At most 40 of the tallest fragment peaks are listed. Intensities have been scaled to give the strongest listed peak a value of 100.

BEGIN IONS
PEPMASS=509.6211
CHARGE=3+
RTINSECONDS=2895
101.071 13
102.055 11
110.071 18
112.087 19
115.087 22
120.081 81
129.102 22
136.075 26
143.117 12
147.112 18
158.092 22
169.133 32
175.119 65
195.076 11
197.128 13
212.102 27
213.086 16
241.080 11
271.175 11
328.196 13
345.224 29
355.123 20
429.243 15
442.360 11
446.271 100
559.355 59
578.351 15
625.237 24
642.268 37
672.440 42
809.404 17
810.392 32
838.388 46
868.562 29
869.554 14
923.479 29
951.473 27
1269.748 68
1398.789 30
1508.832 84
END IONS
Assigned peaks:
175.119: y1 +R
345.224: y3 +GL
446.271: y4 +T
559.355: y5 +I
672.440: y6 +L
868.562: y8 +PV
578.351: y10^2 +MR
1269.748: y11 +N
1398.789: y12 +E
158.092: y1-NH3
271.175: y2-NH3
328.196: y3-NH3
429.243: y4-NH3
241.080: b2-NH3
355.123: b3-NH3
642.268: b5-NH3
838.388: b7-NH3
951.473: b8-NH3
101.071: a1
169.133: internal PV-CO
197.128: internal PV
102.055: imm. E
112.087: imm. R-NH3
Candidate peptides:
#1 QENMRPVLITGLR: high, 99%
Modifications: none
Formula: C65H115N21O19S
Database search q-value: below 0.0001
Observed mass: 1525.841 Da
Residues the ladder does not order: M4-R5, P6-V7, G11-L12

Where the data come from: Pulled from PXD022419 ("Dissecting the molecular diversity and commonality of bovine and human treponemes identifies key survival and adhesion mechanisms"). The sample: material: cell pellet. Cleaved with trypsin. MS instrument: Q Exactive.